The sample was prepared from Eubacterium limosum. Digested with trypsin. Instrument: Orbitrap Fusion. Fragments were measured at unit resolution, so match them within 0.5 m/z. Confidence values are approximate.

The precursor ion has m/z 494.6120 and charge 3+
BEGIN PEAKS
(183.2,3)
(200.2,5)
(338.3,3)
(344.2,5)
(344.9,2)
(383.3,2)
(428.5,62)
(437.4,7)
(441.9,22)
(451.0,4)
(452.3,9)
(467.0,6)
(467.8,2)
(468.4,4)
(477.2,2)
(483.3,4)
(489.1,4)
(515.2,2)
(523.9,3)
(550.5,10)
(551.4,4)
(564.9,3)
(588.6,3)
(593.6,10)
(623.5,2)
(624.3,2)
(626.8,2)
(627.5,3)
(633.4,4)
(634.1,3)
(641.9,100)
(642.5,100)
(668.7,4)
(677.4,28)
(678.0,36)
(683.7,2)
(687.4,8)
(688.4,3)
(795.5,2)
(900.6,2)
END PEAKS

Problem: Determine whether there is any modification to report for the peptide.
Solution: No modifications to list.

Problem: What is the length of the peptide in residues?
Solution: Its length is 13 residues.

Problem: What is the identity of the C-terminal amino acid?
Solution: Arginine (R).

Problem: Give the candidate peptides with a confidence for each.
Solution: KAPGVENVHLVYR 0.99

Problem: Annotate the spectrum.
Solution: 338.3 [y2]; 437.4 [y3]; 550.5 [y4]; 687.4 [y5]; 900.6 [y7]; 451.0 [y7 2+]; 564.9 [y9 2+]; 593.6 [y10 2+]; 641.9 [y11 2+]; 428.5 [y11 3+]; 677.4 [y12 2+]; 452.3 [y12 3+]; 200.2 [b2]; 795.5 [b8]; 467.0 [b9 2+]; 441.9 [y7-H2O 2+]; 183.2 [b2-NH3]; 551.4 [y4 isotope]; 688.4 [y5 isotope]

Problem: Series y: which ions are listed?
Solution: y2, y3, y4, y5, y7, y9, y10, y11 and y12.

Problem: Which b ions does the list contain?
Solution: b2, b8 and b9.

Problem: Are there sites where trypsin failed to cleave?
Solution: 1, C-terminal to K1.